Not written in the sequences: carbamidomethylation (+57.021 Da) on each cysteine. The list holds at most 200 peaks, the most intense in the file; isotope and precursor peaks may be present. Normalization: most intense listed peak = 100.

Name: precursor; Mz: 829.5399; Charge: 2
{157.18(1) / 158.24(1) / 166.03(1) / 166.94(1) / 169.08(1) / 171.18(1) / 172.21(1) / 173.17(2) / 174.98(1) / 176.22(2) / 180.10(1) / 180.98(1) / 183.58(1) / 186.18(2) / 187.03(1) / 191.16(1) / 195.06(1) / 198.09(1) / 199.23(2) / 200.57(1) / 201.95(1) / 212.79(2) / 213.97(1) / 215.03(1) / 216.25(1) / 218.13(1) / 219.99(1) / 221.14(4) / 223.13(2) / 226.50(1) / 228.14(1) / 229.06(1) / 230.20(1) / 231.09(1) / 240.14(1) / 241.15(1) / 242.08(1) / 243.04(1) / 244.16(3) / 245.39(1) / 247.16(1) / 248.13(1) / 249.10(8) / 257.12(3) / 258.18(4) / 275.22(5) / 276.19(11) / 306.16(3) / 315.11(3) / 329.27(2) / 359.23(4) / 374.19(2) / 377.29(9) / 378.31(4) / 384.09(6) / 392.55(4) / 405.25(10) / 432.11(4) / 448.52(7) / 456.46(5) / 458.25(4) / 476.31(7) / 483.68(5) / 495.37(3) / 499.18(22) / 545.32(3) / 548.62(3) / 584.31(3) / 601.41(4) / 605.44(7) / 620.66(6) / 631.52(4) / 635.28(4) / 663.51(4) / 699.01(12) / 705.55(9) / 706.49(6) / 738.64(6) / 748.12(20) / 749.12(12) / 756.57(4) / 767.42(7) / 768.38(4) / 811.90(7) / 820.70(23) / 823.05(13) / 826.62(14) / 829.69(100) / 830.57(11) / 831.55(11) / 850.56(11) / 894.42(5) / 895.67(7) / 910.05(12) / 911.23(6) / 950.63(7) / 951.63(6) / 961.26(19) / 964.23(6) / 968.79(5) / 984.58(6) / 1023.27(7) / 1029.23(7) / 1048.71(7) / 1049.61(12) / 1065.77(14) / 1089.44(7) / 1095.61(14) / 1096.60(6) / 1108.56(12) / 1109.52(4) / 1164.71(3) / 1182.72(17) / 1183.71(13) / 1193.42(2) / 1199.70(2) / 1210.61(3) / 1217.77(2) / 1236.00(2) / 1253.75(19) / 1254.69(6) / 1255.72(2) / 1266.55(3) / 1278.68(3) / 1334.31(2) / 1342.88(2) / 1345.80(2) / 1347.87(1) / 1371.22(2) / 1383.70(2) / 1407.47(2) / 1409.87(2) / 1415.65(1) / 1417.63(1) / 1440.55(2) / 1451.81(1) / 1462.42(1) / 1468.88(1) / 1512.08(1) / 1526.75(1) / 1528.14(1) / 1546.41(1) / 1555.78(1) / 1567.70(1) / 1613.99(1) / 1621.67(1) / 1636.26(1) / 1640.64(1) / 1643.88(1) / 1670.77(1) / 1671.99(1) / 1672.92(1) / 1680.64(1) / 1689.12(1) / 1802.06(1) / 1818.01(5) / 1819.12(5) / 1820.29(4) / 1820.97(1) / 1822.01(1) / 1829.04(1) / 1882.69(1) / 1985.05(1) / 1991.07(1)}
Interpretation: NLIKTVIKLAILYR (prob. 90%)
PTMs: none | Calculated monoisotopic mass: 1657.0654 Da | Matched intensity: 4% | Bond coverage: 3 of 13 | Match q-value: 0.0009 | From protein: Tumor necrosis factor alpha-induced protein 8 (TNFAIP8, O95379) | Residues: 74-87 | Neutral mass: 1657.065 Da
Annotation: 158.24 y1-NH3, 228.14 b2, 495.37 y8²⁺, 635.28 y5, 820.70 precursor-H2O²⁺

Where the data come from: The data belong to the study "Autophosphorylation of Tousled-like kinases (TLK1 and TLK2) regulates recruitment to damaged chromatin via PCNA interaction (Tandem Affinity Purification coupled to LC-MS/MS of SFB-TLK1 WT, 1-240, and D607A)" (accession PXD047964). The sample derives from Homo sapiens. Sample details: strain: HEK293T; material: cells; treatment: tandem affinity purification with SFB-TLK1 bait; extract: streptavidin and S-protein affinity purified complexes. Cleaved with trypsin. What were the spectra measured on? Orbitrap Fusion Lumos. Fragment masses are of low resolution, good to about 0.5 m/z.